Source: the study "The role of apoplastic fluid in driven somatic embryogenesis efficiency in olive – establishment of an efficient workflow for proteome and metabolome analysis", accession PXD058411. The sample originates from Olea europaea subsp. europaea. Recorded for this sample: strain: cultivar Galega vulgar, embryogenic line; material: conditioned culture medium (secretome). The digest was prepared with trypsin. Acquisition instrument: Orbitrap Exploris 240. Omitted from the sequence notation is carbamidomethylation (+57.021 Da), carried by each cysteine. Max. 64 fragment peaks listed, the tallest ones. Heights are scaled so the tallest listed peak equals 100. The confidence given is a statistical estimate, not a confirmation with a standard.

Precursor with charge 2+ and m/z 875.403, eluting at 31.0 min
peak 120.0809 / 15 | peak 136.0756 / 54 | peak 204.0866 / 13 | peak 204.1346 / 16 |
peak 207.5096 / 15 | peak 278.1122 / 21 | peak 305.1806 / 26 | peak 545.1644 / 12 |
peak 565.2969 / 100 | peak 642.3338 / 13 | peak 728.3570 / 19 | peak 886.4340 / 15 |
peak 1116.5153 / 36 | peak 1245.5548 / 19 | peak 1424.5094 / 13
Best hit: YNGGLETEASYPYTGK - secure, 99%
Modifications: none | Chemical formula: C78H112N18O28 | Bond coverage: 8 of 15 | Protein: Cysteine ase 3-like (OLEA9_A053903, A0A8S0PHM1) | Residues: 219-234 | Species: Olea europaea | Order not shown by the fragments: Y1-N2, G3-L5, T7-E8, A9-S10, P12-Y13, G15-K16
Assignments: 136.08 is immonium Y, 204.13 is y2, 278.11 is b2, 305.18 is y3, 565.30 is y5, 728.36 is y6, 886.43 is y8, 1116.52 is y10, 1245.55 is y11